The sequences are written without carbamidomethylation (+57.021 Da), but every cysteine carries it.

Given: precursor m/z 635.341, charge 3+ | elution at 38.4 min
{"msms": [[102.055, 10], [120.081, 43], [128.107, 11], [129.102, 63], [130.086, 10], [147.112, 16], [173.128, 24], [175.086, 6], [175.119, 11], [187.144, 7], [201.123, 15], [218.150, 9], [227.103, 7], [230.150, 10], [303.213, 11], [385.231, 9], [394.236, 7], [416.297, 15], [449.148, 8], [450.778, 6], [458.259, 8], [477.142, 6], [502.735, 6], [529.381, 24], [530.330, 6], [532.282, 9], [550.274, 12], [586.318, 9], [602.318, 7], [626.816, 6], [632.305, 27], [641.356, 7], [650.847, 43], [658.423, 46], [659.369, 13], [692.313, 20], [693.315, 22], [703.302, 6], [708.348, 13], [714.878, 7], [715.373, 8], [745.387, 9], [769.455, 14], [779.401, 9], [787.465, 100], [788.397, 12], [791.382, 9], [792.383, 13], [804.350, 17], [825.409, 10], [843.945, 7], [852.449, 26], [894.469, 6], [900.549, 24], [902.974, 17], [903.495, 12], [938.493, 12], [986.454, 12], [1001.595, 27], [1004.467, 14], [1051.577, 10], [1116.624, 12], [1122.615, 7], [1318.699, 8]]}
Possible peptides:
#1 VTKEQW(+15.99)DTIEELIRK (confidence 90%)
Molecular formula: C84H138N22O28
Calculated monoisotopic mass: 1903.0051 Da
Intensity explained: 65%
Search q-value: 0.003
Taxon: Homo sapiens
Matched peaks:
mz,ion
787.465,y6
129.102,y1-18
658.423,y5
650.847,y10-18(2+)
1001.595,y8
852.449,y13(2+)
173.128,a2
529.381,y4
900.549,y7
902.974,y14(2+)
147.112,y1
201.123,b2
416.297,y3
769.455,y6-18
1004.467,b8
550.274,b9-18(2+)
986.454,b8-18
1116.624,y9
788.397,b6
303.213,y2
102.055,immonium E
230.150,TK internal
130.086,y1-17
586.318,b5
385.231,y6-18(2+)
779.401,y12-18(2+)
715.373,y11-17(2+)
1318.699,y10
458.259,b4
602.318,y14(3+)
714.878,y11-18(2+)
843.945,y13-17(2+)
394.236,y6(2+)
450.778,y7(2+)
502.735,b8(2+)

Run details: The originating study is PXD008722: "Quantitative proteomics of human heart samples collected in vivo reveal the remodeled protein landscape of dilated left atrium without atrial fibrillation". Derived from Homo sapiens. Protease used: trypsin. The spectra come from Q Exactive, and fragmentation was by HCD.